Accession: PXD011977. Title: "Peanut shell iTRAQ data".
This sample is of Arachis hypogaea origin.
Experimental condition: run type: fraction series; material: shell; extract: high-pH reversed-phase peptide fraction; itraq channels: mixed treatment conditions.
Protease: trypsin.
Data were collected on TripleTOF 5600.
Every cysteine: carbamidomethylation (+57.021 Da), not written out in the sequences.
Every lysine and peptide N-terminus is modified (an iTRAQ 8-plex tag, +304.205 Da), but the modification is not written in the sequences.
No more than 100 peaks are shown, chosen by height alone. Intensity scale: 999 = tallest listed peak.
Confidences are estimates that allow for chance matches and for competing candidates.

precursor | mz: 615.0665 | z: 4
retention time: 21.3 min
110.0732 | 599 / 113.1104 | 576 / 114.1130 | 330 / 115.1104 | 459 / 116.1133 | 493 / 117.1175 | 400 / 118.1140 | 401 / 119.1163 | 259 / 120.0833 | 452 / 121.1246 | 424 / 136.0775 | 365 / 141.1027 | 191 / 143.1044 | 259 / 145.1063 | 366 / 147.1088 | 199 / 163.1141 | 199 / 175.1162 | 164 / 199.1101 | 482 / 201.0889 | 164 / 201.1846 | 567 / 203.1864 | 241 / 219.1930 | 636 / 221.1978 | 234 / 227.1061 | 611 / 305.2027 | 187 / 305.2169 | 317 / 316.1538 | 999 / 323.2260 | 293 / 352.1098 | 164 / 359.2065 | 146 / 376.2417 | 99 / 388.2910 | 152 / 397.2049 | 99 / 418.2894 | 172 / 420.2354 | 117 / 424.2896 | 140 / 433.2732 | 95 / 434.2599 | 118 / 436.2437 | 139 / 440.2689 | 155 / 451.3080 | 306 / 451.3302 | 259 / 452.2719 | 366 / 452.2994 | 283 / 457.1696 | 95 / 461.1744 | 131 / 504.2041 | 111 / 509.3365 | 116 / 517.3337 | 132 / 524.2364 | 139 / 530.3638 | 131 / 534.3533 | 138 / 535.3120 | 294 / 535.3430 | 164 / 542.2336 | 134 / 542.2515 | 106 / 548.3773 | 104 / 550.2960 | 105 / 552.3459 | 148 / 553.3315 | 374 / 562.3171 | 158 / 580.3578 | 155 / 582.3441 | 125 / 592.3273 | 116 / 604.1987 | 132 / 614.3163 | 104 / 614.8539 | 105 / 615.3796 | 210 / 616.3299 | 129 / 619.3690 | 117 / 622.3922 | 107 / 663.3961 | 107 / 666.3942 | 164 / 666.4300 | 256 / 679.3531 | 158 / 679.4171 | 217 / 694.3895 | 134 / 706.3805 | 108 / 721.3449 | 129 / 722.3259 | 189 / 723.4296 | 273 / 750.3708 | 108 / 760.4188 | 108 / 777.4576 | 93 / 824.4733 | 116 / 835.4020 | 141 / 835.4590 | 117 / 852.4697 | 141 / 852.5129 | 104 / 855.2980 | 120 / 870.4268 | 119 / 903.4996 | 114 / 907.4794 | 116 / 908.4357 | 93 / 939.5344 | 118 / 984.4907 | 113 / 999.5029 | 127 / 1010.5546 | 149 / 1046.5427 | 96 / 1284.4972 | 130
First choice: FTLGESAENETKPEPEA (90%)
Modifications: only the fixed ones
Chemical formula: C93[13C]14H169N25[15N]2O38
Calculated monoisotopic mass: 2456.2532 Da
Precursor error: -6.6 ppm
Taxon: Arachis hypogaea
Identified fragments:
316.1538: y3
113.1104: reporter ion
116.1133: reporter ion
115.1104: reporter ion
118.1140: reporter ion
117.1175: reporter ion
553.3315: b2
114.1130: reporter ion
305.2169: whole tag
535.3120: b2-H2O
723.4296: b4
119.1163: reporter ion
666.4300: b3
201.0889: y2-H2O
1010.5546: b7
852.4697: b5
424.2896: a1
524.2364: y5-H2O
542.2515: y5